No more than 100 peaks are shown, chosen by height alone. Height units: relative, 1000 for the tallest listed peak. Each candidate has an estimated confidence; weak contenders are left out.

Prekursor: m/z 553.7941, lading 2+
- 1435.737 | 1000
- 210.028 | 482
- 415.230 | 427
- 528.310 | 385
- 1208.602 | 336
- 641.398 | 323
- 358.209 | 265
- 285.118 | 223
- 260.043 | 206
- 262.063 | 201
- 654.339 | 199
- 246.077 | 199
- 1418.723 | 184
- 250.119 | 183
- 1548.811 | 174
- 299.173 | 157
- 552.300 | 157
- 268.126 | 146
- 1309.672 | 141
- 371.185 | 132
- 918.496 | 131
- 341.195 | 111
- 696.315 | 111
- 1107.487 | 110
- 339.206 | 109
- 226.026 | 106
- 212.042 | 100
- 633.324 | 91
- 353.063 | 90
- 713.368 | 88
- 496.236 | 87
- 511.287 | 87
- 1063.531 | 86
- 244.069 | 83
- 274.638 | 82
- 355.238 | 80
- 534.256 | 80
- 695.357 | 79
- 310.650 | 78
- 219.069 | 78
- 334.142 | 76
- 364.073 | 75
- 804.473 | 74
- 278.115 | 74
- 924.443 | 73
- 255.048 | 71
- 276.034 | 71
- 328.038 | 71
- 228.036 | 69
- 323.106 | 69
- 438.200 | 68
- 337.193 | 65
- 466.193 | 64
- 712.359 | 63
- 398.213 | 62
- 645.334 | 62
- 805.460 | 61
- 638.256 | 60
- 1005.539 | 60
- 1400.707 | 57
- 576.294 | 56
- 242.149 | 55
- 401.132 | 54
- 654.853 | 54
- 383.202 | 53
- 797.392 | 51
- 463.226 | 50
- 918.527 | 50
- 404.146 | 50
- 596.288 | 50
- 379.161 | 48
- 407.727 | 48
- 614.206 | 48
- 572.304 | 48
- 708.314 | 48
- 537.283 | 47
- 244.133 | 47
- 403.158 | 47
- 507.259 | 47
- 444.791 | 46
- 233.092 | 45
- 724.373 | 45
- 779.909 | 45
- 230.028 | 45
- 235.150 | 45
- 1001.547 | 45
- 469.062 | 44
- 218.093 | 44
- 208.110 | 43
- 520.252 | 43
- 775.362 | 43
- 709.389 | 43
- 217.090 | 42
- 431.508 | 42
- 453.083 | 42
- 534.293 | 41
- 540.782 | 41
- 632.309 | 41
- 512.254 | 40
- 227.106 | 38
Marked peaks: 285.118 -> b3-H2O, 358.209 -> y3, 415.230 -> y4, 438.200 -> a4, 466.193 -> b4, 511.287 -> y5-NH3, 528.310 -> y5, 641.398 -> y6, 918.496 -> y8, 1001.547 -> y9-H2O
Interpretation: STNYLLGPNK 99%
Error: -2.8 ppm
Bond coverage: 5 of 9
Order not fixed by the main ion series: S1-T2, N3-Y4, P8-K10

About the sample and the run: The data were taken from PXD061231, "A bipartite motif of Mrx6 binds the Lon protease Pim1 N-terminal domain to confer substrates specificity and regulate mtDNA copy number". The sample comes from Saccharomyces cerevisiae. Conditions of this sample: material: mitochondria. Proteins were proteolysed with trypsin. Spectra were acquired on impact II. Charge deconvolution was applied to those fragments whose charge was readable.